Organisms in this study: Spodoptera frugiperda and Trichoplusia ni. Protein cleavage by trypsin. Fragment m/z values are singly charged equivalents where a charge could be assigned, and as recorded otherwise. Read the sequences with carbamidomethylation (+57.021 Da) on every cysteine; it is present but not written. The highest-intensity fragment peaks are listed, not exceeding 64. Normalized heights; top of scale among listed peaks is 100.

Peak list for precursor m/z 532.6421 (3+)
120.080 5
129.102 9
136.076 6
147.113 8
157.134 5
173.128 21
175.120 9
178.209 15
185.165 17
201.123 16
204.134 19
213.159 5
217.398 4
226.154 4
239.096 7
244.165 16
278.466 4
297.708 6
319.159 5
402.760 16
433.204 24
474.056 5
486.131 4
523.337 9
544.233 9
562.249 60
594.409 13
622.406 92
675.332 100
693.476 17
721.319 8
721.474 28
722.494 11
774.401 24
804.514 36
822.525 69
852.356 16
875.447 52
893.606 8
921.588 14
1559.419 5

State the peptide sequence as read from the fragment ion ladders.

With m/z 532.6421 and charge 3+, the precursor has a neutral mass of 1594.904 Da.

y ions in order from the C-terminus, measured from water plus a proton (19.018):
y1 147.113: +128.095 = K
y2 204.134: +57.021 = G
y3 319.159: +115.025 = D
y4 433.204: +114.045 = N
y5 562.249: +129.045 = E
y6 675.332: +113.083 = L/I
y7 774.401: +99.069 = V
y8 875.447: +101.046 = T
Going from the last y ion to the whole peptide (MH+): 720.46 = residues left unassigned

b series (read from the N-terminus; start 1.007, a proton):
b2 213.159: +212.152 = tentatively L/I + V, order unknown
b 523.337: +310.178 = residues left unassigned
b 622.406: +99.069 = V
b 721.474: +99.068 = V
b 822.525: +101.051 = T
b 921.588: +99.063 = V

So far the sequence reads <gap 212.152><gap 310.178>VVTVLENDGK, with masses in place of the unread parts. I and L are not distinguished.

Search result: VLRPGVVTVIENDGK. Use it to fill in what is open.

212.152 Da is VL, whose residues add up to 212.152.
310.178 Da is RPG, whose residues add up to 310.175.
Its calculated mass is 1594.904 Da, and the precursor gives 1594.904.

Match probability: 0.99
Ions assigned:
| m/z | ion |
|---|---|
| 129.10 | y1-H2O+ |
| 147.11 | y1+ |
| 173.13 | int. VT-CO |
| 185.17 | a2+ |
| 201.12 | int. VT |
| 204.13 | y2+ |
| 213.16 | b2+ |
| 319.16 | y3+ |
| 402.76 | b8-H2O++ |
| 433.20 | y4+ |
| 523.34 | b5+ |
| 544.23 | y5-H2O+ |
| 562.25 | y5+ |
| 594.41 | a6+ |
| 622.41 | b6+ |
| 675.33 | y6+ |
| 693.48 | a7+ |
| 721.47 | b7+ |
| 774.40 | y7+ |
| 804.51 | b8-H2O+ |
| 822.53 | b8+ |
| 875.45 | y8+ |
| 921.59 | b9+ |